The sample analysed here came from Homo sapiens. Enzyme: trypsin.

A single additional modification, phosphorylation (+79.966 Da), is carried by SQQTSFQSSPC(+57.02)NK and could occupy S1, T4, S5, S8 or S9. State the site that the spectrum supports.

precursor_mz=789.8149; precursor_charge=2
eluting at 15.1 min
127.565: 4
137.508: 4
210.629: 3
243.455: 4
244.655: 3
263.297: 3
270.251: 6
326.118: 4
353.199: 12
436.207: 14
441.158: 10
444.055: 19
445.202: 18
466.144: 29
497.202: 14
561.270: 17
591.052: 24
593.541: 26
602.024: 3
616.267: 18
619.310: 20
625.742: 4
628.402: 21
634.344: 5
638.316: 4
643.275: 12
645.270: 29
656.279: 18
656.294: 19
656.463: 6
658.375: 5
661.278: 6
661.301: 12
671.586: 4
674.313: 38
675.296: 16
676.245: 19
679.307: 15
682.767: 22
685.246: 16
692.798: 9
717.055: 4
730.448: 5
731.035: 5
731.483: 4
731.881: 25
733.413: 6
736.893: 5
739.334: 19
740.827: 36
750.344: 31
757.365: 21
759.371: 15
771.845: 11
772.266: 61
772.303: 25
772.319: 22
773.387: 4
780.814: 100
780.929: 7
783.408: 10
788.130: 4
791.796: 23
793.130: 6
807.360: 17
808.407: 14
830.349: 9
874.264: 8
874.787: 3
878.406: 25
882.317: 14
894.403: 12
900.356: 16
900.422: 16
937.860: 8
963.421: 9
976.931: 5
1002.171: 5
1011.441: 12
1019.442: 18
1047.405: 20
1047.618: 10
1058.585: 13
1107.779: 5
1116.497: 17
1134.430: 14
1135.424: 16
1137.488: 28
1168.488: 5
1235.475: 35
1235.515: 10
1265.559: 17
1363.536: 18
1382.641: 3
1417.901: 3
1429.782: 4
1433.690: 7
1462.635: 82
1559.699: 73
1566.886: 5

S9 is the site: SQQTSFQSS(+79.97)PC(+57.02)NK. Modification at S9 explains y5 at 685.246 and b8 at 894.403; modification at S8 does not. A fit to y6 at 772.266, b7 at 807.360 and y8 at 1047.405 is obtained with S9 and not with S5. Putting the modification on S9 matches b4 at 445.202, y6 at 772.266 and y8 at 1047.405; putting it on T4 does not.

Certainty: 0.98
Matched peaks: 445.202 (b4), 661.301 (b6-H2O), 679.307 (b6), 685.246 (y5), 740.827 (parent-H3PO4++), 772.266 (y6), 780.814 (parent-H2O++), 807.360 (b7), 882.317 (y7-H2O), 894.403 (b8), 963.421 (b9-H3PO4), 1047.405 (y8), 1134.430 (y9), 1135.424 (y9 isotope), 1137.488 (y10-H3PO4), 1235.475 (y10), 1265.559 (y11-H3PO4), 1363.536 (y11)